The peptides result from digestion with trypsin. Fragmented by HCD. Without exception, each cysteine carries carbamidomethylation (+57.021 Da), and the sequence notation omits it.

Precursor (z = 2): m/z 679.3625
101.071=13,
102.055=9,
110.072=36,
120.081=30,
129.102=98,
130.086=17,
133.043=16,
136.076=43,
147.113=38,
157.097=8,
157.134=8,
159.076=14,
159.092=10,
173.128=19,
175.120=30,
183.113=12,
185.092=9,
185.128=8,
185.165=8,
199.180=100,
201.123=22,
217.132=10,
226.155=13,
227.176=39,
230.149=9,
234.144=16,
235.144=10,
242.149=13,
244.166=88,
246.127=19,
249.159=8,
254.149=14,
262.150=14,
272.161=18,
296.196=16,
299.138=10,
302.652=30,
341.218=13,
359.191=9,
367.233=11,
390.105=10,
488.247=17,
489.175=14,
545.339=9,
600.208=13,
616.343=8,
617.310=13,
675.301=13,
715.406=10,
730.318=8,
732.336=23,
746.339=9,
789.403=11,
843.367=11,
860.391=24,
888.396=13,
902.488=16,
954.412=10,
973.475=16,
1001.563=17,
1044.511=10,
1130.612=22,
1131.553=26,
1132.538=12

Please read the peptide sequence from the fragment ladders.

For precursor m/z 679.3625 and charge 2+: neutral mass 1356.710 Da.

y-ion ladder, read starting at the C-terminus, from H2O plus a proton (19.018):
y1 147.113: +128.095 = K
y2 244.166: +97.053 = P
y ion 617.310: +373.144 = a stretch that the mass alone does not identify
y ion 732.336: +115.026 = D
y ion 860.391: +128.055 = Q
y ion 973.475: +113.084 = L/I
y ion 1044.511: +71.036 = A
y ion 1131.553: +87.042 = S
Delta mass, final y ion to intact peptide (MH+): 226.16 = a mass that would fit L/I + L/I

What the steps support is [gap 226.16]SALQD[gap 373.144]PK; they leave the rest open. Each L may be isoleucine.

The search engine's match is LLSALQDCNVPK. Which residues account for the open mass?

LL weighs 226.168, for the gap of 226.16.
C[Carbamidomethyl]NV weighs 373.142, for the gap of 373.144.
Calculated mass 1356.707 Da; observed 1356.710 Da.

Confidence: 0.99
Labelled peaks: 147.11 (y1), 244.17 (y2), 617.31 (y5), 732.34 (y6), 860.39 (y7), 973.48 (y8), 1044.51 (y9), 1131.55 (y10), 227.18 (b2), 129.10 (y1-H2O), 130.09 (y1-NH3), 226.16 (y2-H2O), 843.37 (y7-NH3), 296.20 (b3-H2O), 367.23 (b4-H2O), 199.18 (a2), 254.15 (int LSA-H2O), 272.16 (int LSA), 390.11 (int DCN), 489.18 (int DCNV), 101.07 (imm. Q), 133.04 (imm. C(cam))